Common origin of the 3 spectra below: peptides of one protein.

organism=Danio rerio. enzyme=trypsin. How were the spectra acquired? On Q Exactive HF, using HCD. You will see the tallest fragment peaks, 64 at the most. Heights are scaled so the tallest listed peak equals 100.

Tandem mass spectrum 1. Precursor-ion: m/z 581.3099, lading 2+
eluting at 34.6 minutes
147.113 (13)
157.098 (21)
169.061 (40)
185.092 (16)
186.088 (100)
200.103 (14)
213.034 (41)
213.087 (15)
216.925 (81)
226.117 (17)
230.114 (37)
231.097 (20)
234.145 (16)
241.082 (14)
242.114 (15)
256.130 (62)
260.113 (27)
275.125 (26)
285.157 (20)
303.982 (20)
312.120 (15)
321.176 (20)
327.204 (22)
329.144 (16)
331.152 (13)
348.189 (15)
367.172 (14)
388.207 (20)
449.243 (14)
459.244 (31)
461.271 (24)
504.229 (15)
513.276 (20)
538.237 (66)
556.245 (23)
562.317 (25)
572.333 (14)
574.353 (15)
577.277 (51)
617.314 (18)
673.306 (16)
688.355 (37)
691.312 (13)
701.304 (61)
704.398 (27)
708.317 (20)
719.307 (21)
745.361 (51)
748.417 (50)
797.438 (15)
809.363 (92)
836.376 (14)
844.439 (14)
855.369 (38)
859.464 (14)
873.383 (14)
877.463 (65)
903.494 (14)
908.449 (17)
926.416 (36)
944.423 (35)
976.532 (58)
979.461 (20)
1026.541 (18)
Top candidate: GQVESVLQSSK
Confidence: firm, 99%
Could also be: -
Fragment matches: {"y1": 147.113, "b2-NH3": 169.061, "b2": 186.088, "y2": 234.145, "b3": 285.157, "y3": 321.176, "y4": 449.243, "y5": 562.317, "y7": 748.417, "y8-H2O": 859.464, "y8": 877.463, "y9": 976.532}

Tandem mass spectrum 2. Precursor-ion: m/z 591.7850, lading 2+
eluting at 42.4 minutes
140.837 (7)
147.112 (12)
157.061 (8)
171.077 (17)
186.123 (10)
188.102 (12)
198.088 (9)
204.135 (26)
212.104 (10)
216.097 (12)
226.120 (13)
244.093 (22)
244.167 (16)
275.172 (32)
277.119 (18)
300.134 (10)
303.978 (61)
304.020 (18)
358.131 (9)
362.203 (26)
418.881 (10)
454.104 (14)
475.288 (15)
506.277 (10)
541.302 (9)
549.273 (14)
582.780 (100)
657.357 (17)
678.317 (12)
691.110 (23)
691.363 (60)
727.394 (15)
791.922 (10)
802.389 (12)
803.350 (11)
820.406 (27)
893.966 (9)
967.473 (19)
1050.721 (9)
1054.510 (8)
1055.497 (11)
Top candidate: QSFESELSAGK
Confidence: firm, 99%
Could also be: -
Fragment matches: {"y1": 147.112, "y2-H2O": 186.123, "a2": 188.102, "b2-H2O": 198.088, "y2": 204.135, "b2": 216.097, "y3": 275.172, "internal FE": 277.119, "y4": 362.203, "y5": 475.288, "precursor-H2O++": 582.780, "y7": 691.363, "y8-H2O": 802.389, "b7-H2O": 803.350, "y8": 820.406, "y9": 967.473, "y10": 1054.510}

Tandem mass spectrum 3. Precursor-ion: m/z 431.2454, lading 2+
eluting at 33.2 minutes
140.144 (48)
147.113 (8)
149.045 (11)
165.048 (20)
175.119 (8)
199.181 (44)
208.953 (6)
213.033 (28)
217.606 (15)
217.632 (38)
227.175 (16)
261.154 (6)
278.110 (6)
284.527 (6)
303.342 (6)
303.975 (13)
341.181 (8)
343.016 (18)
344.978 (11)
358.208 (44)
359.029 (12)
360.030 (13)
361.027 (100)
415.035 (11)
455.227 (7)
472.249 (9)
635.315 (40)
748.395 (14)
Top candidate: LLYNPNK
Confidence: firm, 99%
Could also be: -
Fragment matches: {"y1": 147.113, "a2": 199.181, "b2": 227.175, "y2": 261.154, "y3-NH3": 341.181, "y3": 358.208, "y4-NH3": 455.227, "y4": 472.249, "y5": 635.315, "y6": 748.395}

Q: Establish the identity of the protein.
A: Protein PALS1 (pals1b, A0A8M1NWX5).

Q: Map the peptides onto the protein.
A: GQVESVLQSSK (155-165), LLYNPNK (404-410), QSFESELSAGK (490-500).

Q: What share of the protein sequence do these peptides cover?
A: They cover 5% of the protein, 29 of its 639 residues.